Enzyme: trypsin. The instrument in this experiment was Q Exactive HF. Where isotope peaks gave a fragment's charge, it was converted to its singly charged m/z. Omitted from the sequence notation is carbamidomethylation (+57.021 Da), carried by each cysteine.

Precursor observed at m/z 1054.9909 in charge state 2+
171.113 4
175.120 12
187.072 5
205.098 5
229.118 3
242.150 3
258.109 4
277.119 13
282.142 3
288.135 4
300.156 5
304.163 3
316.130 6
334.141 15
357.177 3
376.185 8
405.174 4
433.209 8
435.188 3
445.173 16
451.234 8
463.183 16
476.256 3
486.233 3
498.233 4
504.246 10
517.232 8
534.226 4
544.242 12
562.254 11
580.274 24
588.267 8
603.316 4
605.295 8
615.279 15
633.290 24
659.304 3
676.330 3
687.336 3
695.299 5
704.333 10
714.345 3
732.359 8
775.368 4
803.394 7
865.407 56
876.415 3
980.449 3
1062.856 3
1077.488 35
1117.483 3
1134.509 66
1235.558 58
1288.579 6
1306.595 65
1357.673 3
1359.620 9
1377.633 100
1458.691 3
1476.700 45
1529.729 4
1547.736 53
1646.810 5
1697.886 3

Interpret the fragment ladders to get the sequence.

The precursor sits at m/z 1054.9909 with charge 2+, so the neutral mass is 2107.967 Da.

Take water plus a proton (19.018) as the start and read the y series from the C-terminus:
y1 175.120: +156.102 = R
y2 304.163: +129.043 = E
y3 451.234: +147.071 = F
y4 580.274: +129.040 = E
y5 695.299: +115.025 = D
y7 865.407: +170.108 = a mass that would fit A + V, or G + L/I
y9 1077.488: +212.081 = a mass that would fit D + P
y10 1134.509: +57.021 = G
y11 1235.558: +101.049 = T
y12 1306.595: +71.037 = A
y13 1377.633: +71.038 = A
y14 1476.700: +99.067 = V
y15 1547.736: +71.036 = A
y16 1646.810: +99.074 = V
Taking the last y ion from MH+ leaves 462.16 = a gap that this step does not resolve

Start at 1.007 (a proton) and follow the b series from the N-terminus:
b 187.072: +186.065 = a mass that would fit W, or A + D, or E + G
b 334.141: +147.069 = F
b 463.183: +129.042 = E
b 562.254: +99.071 = V
b 633.290: +71.036 = A
b 732.359: +99.069 = V
b 803.394: +71.035 = A
b 1529.729: +726.335 = a gap that this step does not resolve

The steps fix [gap 186.065]FEVAVAATG[gap 212.081][gap 170.108]DEFER, where a mass stands for residues that they leave open.

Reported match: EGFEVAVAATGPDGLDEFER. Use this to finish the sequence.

Gap 186.065 -> EG (186.064)
Gap 212.081 -> PD (212.080)
Gap 170.108 -> GL (170.106)
The peptide's calculated mass is 2107.970 Da.

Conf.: very high
Matched peaks: 171.11 is int(VA); 175.12 is y1; 187.07 is b2; 205.10 is int(GF); 229.12 is int(EV); 242.15 is int(AVA); 277.12 is int(FE); 300.16 is int(EVA); 304.16 is y2; 316.13 is b3-18; 334.14 is b3; 376.19 is int(FEV); 433.21 is int(GFEV); 435.19 is a4; 445.17 is b4-18; 451.23 is y3; 463.18 is b4; 544.24 is b5-18; 562.25 is b5; 580.27 is y4; 605.30 is a6; 615.28 is b6-18; 633.29 is b6; 695.30 is y5; 714.35 is b7-18; 732.36 is b7; 803.39 is b8; 865.41 is y7; 1077.49 is y9; 1117.48 is y10-17; 1134.51 is y10; 1235.56 is y11; 1288.58 is y12-18; 1306.60 is y12; 1359.62 is y13-18; 1377.63 is y13; 1458.69 is y14-18; 1476.70 is y14; 1529.73 is b16; 1547.74 is y15; 1646.81 is y16